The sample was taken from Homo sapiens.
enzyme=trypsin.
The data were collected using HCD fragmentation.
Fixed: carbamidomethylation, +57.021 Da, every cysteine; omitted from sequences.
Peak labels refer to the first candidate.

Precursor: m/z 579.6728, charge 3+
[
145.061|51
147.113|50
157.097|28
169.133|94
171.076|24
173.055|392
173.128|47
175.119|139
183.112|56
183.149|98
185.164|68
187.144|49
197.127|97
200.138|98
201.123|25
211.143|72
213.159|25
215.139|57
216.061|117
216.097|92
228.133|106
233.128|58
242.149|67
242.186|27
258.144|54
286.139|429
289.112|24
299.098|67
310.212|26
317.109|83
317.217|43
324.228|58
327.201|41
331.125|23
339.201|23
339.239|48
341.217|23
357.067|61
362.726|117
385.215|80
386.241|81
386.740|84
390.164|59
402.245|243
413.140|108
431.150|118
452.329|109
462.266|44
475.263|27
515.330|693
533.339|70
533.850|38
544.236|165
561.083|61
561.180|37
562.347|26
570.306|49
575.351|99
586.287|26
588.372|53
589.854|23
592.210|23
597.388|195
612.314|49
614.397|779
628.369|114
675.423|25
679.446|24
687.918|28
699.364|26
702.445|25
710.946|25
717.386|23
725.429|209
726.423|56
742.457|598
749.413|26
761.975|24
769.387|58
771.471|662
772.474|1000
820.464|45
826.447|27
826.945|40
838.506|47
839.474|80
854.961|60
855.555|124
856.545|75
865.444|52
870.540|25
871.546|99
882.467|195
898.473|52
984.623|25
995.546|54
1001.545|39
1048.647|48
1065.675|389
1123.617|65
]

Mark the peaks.
175.119	y1
183.149	internal-PI-CO
185.164	internal-VI-CO
200.138	internal-NI-CO
211.143	internal-PI
213.159	internal-VI
216.061	b2
216.097	internal-TN
228.133	internal-NI
242.149	internal-LQ
242.186	internal-IK
289.112	a3
299.098	b3-H2O
317.109	b3
324.228	internal-PIL
327.201	internal-VIN
331.125	internal-DTN
339.239	internal-IKP
341.217	internal-LQV
385.215	y3-NH3
402.245	y3
413.140	b4-H2O
431.150	b4
515.330	y4
533.339	y9++
544.236	b5
597.388	y10++
614.397	y5
702.445	y12-NH3++
710.946	y12++
725.429	y6-NH3
742.457	y6
769.387	b7
838.506	y7-NH3
865.444	b8-NH3
882.467	b8
995.546	b9
1048.647	y9-NH3
1065.675	y9
1123.617	b10

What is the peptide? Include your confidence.
[+43.0058]-GDTNIKPILQVINIR
Posterior probability: 99%

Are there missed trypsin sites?
Zero missed sites.